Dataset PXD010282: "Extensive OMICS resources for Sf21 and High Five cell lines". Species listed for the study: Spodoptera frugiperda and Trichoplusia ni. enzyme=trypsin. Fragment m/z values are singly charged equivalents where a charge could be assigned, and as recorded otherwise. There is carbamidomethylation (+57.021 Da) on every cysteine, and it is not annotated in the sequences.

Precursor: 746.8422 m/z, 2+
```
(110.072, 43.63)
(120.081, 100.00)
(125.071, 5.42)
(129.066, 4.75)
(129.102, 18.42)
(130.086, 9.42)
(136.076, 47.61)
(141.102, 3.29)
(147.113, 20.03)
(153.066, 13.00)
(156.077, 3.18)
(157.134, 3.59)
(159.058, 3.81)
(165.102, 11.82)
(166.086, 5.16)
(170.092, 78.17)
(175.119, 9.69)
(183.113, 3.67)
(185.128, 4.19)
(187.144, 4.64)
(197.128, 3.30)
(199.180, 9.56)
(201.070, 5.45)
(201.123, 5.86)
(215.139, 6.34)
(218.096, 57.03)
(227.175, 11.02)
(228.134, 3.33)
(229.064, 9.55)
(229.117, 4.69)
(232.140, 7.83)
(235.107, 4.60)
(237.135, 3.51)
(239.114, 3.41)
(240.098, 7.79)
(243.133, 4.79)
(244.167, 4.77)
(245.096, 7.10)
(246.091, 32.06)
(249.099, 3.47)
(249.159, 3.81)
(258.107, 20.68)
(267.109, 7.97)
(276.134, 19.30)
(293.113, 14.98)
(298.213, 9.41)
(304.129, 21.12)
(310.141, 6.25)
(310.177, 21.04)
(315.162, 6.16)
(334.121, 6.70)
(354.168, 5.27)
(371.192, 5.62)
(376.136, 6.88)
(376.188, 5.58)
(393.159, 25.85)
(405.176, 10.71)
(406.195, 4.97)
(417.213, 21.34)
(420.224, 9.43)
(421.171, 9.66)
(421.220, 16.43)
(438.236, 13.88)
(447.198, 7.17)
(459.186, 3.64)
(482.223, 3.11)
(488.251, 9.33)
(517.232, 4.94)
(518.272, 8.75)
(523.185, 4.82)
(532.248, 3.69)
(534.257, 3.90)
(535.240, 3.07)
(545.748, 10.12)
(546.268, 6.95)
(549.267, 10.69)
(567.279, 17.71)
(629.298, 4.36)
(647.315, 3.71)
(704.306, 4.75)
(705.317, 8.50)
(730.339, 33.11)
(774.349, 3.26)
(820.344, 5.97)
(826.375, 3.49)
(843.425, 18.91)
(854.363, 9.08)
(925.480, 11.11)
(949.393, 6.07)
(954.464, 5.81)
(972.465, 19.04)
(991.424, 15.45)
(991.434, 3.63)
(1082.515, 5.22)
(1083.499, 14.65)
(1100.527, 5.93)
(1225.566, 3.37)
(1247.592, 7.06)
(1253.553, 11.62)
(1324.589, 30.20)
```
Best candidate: NMFQEIYEQYK
Posterior probability: 99%
Modifications: none; Molecular formula: C68H97N15O21S; Precursor error: -0.4 ppm; Intensity explained: 52%; Cleavages seen: 9 of 10; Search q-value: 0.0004
Assigned peaks:
147.11,y1+ +K
310.18,y2+ +Y
438.24,y3+ +Q
567.28,y4+ +E
730.34,y5+ +Y
843.43,y6+ +I
972.47,y7+ +E
1100.53,y8+ +Q
1247.59,y9+ +F
246.09,b2+ +NM
393.16,b3+ +F
129.10,y1-H2O+
130.09,y1-NH3+
420.22,y3-H2O+
549.27,y4-H2O+
954.46,y7-H2O+
1082.52,y8-H2O+
1083.50,y8-NH3+
229.06,b2-NH3+
376.14,b3-NH3+
218.10,a2+
215.14,internal EI-CO
240.10,internal QE-H2O
243.13,internal EI
258.11,internal QE
276.13,internal FQ
293.11,internal YE
371.19,internal QEI
405.18,internal FQE
406.20,internal EIY
421.17,internal YEQ
534.26,internal QEIY
535.24,internal EIYE
120.08,imm. F
136.08,imm. Y